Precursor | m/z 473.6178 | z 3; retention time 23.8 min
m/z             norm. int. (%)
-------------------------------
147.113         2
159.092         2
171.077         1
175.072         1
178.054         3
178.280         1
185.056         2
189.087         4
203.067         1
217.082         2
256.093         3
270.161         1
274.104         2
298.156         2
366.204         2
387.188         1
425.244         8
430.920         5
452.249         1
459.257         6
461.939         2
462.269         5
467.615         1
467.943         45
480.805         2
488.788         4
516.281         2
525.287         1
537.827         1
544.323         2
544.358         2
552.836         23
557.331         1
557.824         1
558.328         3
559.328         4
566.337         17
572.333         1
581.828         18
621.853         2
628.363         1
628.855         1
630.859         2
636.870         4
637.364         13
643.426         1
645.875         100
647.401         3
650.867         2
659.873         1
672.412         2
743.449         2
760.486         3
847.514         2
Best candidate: KWTRGFVQRLK (confident, 99%)
Molecular formula: C66H107N21O14 | Calculated monoisotopic mass: 1417.8306 Da | Error: +0.7 ppm | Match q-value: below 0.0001 | Neutral mass: 1417.832 Da | Order not shown by the fragments: T3-R4, G5-F6, Q8-L10
Peak identities:
  147.113 y1
  159.092 Imm-W
  298.156 b2-NH3
  430.920 y10+++
  467.615 parent-H2O+++
  467.943 parent-NH3+++
  544.323 y9-NH3++
  544.358 y4
  552.836 y9++
  572.333 b4
  628.363 b10-NH3++
  636.870 b10++
  637.364 y10-NH3++
  643.426 y5
  645.875 y10++
  847.514 y7
Apparently also in the isolation window: DSALVPGASK, charge 2, m/z 472.76; its peaks: b2 203.067, b3 274.104, b4 387.188, y5 459.257, y6 558.328

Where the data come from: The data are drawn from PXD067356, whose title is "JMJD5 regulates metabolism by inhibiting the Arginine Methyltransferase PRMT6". Species in the dataset: Homo sapiens and Mus musculus. Proteolytic enzyme: trypsin. Run on Orbitrap Fusion Lumos, fragmented with HCD.